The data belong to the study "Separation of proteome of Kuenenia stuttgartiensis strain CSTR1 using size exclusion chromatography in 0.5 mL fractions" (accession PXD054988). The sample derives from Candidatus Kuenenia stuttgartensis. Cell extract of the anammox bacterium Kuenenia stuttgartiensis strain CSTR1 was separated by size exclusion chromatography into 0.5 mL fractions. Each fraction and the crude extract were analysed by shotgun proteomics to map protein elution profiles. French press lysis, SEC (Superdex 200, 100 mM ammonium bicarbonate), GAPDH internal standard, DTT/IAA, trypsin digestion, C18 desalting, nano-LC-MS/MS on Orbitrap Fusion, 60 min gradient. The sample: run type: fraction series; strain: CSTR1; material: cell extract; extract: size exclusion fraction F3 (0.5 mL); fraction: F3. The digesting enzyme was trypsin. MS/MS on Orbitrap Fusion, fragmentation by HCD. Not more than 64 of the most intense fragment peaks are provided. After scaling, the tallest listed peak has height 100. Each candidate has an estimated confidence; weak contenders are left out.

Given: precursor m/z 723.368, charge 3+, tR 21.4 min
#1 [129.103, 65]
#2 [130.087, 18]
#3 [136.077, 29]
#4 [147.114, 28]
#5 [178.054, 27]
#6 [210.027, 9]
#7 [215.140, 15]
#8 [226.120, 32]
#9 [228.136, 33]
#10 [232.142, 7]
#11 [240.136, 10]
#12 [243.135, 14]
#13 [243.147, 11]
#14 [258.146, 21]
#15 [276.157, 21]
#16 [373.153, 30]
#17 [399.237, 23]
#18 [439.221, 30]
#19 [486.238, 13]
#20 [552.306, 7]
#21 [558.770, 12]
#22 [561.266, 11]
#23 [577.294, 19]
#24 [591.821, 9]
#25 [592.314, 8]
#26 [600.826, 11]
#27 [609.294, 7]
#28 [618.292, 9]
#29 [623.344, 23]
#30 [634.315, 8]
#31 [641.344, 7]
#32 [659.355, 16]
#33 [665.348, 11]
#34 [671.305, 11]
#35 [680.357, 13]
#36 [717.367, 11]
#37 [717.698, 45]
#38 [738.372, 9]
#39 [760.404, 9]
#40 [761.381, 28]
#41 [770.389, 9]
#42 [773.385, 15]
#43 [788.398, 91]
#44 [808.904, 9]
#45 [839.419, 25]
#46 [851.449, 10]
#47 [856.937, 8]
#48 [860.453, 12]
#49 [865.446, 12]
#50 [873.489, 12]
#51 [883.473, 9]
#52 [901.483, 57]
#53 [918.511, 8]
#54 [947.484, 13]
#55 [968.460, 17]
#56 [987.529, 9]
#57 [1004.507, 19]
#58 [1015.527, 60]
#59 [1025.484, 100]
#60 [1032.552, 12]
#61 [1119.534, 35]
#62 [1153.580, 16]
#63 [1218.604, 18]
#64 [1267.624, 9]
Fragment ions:
  147.114 y1
  276.157 y2
  439.221 y3
  552.306 y4
  623.344 y5
  738.372 y6
  839.419 y7
  968.460 y8
  1025.484 y9
  1153.580 y10
  577.294 y10++
  1267.624 y11
  634.315 y11++
  680.357 y17+++
  243.135 b2
  399.237 b3
  659.355 b5
  788.398 b6
  901.483 b7
  1015.527 b8
  600.826 b10++
  665.348 b11++
  773.385 b13++
  808.904 b14++
  865.446 b15++
  129.103 y1-H2O
  130.087 y1-NH3
  258.146 y2-H2O
  240.136 b4-NH3++
  641.344 b5-H2O
  770.389 b6-H2O
  883.473 b7-H2O
  591.821 b10-H2O++
  592.314 b10-NH3++
  856.937 b15-NH3++
  215.140 a2
  760.404 a6
  873.489 a7
  987.529 a8
  717.367 precursor-H2O+++
  717.698 precursor-NH3+++
  228.136 internal-IN
  243.147 internal-NK
  136.077 Y immonium
Proposed sequence: EIRPYEINKGETDALYEK (secure)
Modified residues: none; Intensity explained: 75%; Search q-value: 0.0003; Observed mass: 2167.082 Da; Residues the ladder does not order: P4-Y5